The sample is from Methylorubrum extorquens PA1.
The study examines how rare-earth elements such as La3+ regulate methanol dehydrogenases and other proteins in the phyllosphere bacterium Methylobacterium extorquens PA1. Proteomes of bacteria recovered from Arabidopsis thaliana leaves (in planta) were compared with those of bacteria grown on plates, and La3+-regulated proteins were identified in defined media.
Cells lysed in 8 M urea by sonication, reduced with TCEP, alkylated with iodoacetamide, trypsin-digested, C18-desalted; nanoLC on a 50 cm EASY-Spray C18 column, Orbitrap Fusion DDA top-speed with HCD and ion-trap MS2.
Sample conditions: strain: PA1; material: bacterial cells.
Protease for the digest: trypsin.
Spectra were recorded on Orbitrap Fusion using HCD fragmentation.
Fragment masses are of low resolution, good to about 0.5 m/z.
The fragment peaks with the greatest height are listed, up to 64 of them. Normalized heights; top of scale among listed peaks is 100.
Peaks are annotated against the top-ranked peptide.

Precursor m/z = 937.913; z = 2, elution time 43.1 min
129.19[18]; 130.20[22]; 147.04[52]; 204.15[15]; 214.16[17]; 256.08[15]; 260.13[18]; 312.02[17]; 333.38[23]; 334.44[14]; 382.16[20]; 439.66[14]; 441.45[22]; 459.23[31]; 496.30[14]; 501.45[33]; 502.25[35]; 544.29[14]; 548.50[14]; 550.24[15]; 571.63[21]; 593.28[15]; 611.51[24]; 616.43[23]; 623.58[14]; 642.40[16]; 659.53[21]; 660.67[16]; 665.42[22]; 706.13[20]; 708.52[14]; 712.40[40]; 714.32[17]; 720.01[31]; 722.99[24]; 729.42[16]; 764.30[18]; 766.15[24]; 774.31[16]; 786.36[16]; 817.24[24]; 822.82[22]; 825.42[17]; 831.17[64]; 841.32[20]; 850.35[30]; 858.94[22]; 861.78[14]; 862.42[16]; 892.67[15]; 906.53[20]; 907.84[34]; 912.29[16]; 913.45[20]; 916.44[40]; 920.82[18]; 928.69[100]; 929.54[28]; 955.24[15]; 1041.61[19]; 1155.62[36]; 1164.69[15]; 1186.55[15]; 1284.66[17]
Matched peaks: 147.04 = y1 +K, 260.13 = y2 +I, 611.51 = y5 +HDV, 712.40 = y6 +T, 841.32 = y7 +E, 1041.61 = y9 +LS, 1155.62 = y10 +N, 1284.66 = y11 +E, 722.99 = y12²⁺ +C[+57.0215], 858.94 = y15²⁺ +GTN, 720.01 = b6, 129.19 = y1-H2O, 593.28 = y5-H2O, 817.24 = b7-NH3
Best match: [+43.0058]-DGTNC[+57.0215]ENLSETHDVIK - uncertain, 60%
Neutral mass: 1873.811 Da